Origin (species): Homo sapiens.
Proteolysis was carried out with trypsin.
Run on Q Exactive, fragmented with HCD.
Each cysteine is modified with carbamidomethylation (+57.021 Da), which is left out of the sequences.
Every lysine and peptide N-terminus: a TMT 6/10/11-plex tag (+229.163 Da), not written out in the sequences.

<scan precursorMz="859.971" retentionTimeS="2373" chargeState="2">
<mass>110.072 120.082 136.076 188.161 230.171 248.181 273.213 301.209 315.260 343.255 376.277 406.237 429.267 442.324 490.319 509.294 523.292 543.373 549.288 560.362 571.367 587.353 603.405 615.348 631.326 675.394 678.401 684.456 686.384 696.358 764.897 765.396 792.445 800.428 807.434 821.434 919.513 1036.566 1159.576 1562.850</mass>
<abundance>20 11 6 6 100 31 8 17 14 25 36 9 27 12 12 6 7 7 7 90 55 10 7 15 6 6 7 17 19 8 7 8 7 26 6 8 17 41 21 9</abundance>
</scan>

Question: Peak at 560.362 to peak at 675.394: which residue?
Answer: Observed 115.032, residue mass 115.027, matched to aspartate (D).

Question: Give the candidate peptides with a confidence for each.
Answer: AQWANPFDPSK - confident

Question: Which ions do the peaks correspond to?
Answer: [(230.171, "whole tag"), (560.362, "y3"), (376.277, "y1"), (429.267, "b2"), (800.428, "b5"), (1159.576, "b8"), (686.384, "b4"), (301.209, "b1"), (919.513, "y6"), (615.348, "b3"), (120.082, "imm. F"), (587.353, "a3"), (273.213, "a1"), (675.394, "y4")]
Likely co-fragmented peptide: IVEIPFNSTNK (2+, m/z 860.51): b2 442.324, y2 490.319, b3 571.367, y4 678.401, b4 684.456, y5 792.445, y7 1036.566